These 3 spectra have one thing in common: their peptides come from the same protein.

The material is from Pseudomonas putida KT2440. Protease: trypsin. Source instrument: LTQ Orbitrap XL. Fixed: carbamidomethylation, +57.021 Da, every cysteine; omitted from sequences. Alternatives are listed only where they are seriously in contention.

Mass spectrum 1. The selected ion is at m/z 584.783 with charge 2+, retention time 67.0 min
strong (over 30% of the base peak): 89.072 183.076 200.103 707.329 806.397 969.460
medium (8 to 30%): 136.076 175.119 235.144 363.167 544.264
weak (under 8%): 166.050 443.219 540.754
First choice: AQYVYTMHR, probability 99%
Peak assignments:
- 136.076: immonium Y
- 175.119: y1
- 183.076: b2-NH3
- 200.103: b2
- 363.167: b3
- 443.219: y3
- 540.754: y8-NH3++
- 544.264: y4
- 707.329: y5
- 806.397: y6
- 969.460: y7

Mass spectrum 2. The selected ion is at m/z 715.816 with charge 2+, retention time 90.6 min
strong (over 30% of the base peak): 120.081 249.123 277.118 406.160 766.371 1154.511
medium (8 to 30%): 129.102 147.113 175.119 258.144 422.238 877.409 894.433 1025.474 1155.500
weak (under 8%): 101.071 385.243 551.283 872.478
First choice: FEEMQSQEFQK, probability 99%
Peak assignments:
- 101.071: immonium Q
- 120.081: immonium F
- 129.102: y1-H2O
- 147.113: y1
- 249.123: a2
- 258.144: y2-NH3
- 277.118: b2
- 406.160: b3
- 422.238: y3
- 551.283: y4
- 766.371: y6
- 877.409: y7-NH3
- 894.433: y7
- 1025.474: y8
- 1154.511: y9

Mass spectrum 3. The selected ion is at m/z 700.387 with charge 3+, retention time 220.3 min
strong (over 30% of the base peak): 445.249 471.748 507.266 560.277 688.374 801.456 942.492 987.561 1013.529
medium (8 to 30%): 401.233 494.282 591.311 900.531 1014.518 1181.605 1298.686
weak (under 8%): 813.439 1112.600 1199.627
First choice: TVREVVEEAVSVIKDAQAR, probability 99%
Peak assignments:
- 401.233: y7++
- 445.249: y4
- 471.748: b8++
- 494.282: y9++
- 507.266: b9++
- 560.277: y5
- 591.311: b11-H2O++
- 688.374: y6
- 801.456: y7
- 813.439: b7
- 900.531: y8
- 942.492: b8
- 987.561: y9
- 1013.529: b9
- 1112.600: b10
- 1181.605: b11-H2O
- 1199.627: b11
- 1298.686: b12

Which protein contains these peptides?
Energy-dependent translational throttle protein EttA (ettA, Q88Q24).

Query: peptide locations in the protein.
AQYVYTMHR (2-10), TVREVVEEAVSVIKDAQAR (85-103), FEEMQSQEFQK (294-304).

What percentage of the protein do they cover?
39 of its 555 residues (7%).